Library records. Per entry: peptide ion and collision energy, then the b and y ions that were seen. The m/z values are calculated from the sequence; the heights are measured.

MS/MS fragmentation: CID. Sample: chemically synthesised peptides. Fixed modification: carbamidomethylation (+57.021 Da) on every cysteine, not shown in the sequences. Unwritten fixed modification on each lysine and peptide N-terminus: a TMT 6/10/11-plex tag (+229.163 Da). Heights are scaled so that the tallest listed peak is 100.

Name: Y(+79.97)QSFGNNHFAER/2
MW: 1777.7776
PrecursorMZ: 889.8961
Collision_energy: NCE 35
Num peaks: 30
304.162 17 y2
375.199 22 y3
387.188 3 y6^2
444.210 7 y7^2
472.720 4 y8^2
473.200 36 b1
522.267 57 y4
546.255 2 y9^2
589.771 35 y10^2
601.258 39 b2
629.266 25 b8^2
653.800 8 y11^2
659.326 78 y5
688.290 36 b3
702.800 27 b9^2
738.319 26 b10^2
773.369 56 y6
802.840 45 b11^2
835.359 100 b4
892.380 5 b5
944.433 84 y8
1006.423 60 b6
1091.502 59 y9
1120.466 55 b7
1178.534 48 y10
1257.525 46 b8
1306.592 44 y11
1404.594 36 b9
1475.631 20 b10
1604.673 82 b11

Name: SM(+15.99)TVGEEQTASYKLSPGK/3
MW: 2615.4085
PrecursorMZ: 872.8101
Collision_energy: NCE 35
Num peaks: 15
376.276 25 y1
530.350 100 y3
544.366 25 y6^2
617.382 75 y4
625.897 25 y7^2
669.413 50 y8^2
704.932 25 y9^2
730.466 50 y5
819.485 50 y11^2
943.982 50 b13^2
977.038 100 y14^2
979.460 25 b7
1000.524 75 b14^2
1026.573 50 y15^2
1044.040 50 b15^2

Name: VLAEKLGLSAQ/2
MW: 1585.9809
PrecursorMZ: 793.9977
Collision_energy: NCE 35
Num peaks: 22
329.239 17 b1
418.230 1 y4
442.323 15 b2
475.251 2 y5
500.334 18 b5^2
513.360 9 b3
556.876 30 b6^2
585.387 45 b7^2
588.335 3 y6
642.402 81 b4
685.445 71 b9^2
720.963 100 b10^2
945.593 16 y7
999.660 12 b5
1074.636 10 y8
1112.744 13 b6
1145.673 17 y9
1169.766 6 b7
1258.757 22 y10
1282.850 5 b8
1369.882 1 b9
1440.919 3 b10

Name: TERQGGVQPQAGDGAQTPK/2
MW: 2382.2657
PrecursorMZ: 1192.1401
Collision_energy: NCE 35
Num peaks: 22
376.276 4 y1
473.328 40 y2
830.493 85 y6
858.463 2 b6
945.520 2 y7
957.531 7 b7
962.514 4 y17^2
1002.542 6 y8
1073.579 5 y9
1085.590 24 b8
1298.690 20 y11
1310.701 5 b10
1381.739 6 b11
1426.749 2 y12
1438.760 3 b12
1553.787 100 b13
1582.839 1 y14
1610.808 2 b14
1639.860 2 y15
1681.846 4 b15
1809.904 5 b16
1910.952 8 b17

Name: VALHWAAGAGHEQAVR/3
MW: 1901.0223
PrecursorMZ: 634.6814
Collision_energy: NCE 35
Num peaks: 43
274.187 2 y2
301.666 3 y5^2
325.713 57 b4^2
329.239 8 b1
345.224 7 y3
370.196 12 y6^2
398.707 7 y7^2
400.276 19 b2
418.753 71 b5^2
434.225 8 y8^2
454.271 100 b6^2
462.736 15 y9^2
473.283 23 y4
489.790 77 b7^2
498.254 27 y10^2
513.360 67 b3
518.300 55 b8^2
533.773 22 y11^2
553.819 37 b9^2
582.330 34 b10^2
602.326 57 y5
626.813 19 y12^2
650.419 100 b4
695.342 10 y13^2
715.381 17 b12^2
739.385 29 y6
751.884 4 y14^2
779.410 24 b13^2
787.403 12 y15^2
796.406 79 y7
814.928 15 b14^2
836.498 12 b5
864.463 32 b15^2
867.443 28 y8
907.535 12 b6
924.465 79 y9
978.572 10 b7
995.502 79 y10
1035.594 4 b8
1066.539 42 y11
1106.631 4 b9
1163.652 5 b10
1252.618 5 y12